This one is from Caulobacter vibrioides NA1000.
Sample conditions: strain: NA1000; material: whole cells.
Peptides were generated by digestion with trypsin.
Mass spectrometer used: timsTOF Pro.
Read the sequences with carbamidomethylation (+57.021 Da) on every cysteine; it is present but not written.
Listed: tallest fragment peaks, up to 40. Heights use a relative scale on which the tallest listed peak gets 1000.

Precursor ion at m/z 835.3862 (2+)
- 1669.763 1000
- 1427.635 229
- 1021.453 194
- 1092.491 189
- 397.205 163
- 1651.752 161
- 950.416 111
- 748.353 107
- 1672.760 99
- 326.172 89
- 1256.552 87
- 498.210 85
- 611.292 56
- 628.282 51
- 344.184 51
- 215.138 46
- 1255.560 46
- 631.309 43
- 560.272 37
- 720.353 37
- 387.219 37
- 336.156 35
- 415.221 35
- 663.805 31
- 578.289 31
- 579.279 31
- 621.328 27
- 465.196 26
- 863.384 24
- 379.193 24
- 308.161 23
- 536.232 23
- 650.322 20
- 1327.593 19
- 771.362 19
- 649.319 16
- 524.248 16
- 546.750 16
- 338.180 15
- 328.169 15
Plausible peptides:
  EITAYAASDHLCYR [near certain, 99%]
Modifications: only the fixed ones
Calculated mass: 1668.7566 Da
Intensity explained: 82%
Bond coverage: 11 of 13
Protein match: ATP12 family chaperone protein (CCNA_02056, A0A0H3C829)
Position in protein: 94-107
Protein's organism: Caulobacter vibrioides
Neutral mass: 1668.758 Da
Order not fixed by the main ion series: E1-I2, Y13-R14
Ions assigned: a2 215.138 | b3-H2O 326.172 | TAY internal 336.156 | y2 338.180 | b3 344.184 | b4-H2O 397.205 | b4 415.221 | y3 498.210 | y9^2+ 546.750 | b5-H2O 560.272 | b5 578.289 | y4 611.292 | a6 621.328 | y10^2+ 628.282 | b6-H2O 631.309 | b6 649.319 | y11^2+ 663.805 | b7 720.353 | y5 748.353 | y6 863.384 | y7 950.416 | y8 1021.453 | y9 1092.491 | y10 1255.560 | y12 1427.635 | parent 1669.763